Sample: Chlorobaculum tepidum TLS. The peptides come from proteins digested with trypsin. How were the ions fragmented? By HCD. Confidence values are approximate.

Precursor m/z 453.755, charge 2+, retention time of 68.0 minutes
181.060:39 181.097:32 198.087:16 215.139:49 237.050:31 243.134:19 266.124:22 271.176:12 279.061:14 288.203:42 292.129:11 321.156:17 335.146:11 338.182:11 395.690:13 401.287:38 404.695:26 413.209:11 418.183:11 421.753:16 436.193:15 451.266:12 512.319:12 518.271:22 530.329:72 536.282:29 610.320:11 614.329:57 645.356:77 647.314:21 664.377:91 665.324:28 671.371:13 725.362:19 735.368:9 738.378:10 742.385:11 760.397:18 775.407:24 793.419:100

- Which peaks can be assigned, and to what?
  664.377 (y5+), 793.419 (y6+), 243.134 (b2+), 760.397 (b6+), 775.407 (y6-H2O+), 742.385 (b6-H2O+), 215.139 (a2+), 518.271 (internal FRVD)

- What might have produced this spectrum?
    IEFRVDK: high

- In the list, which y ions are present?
  y5 and y6.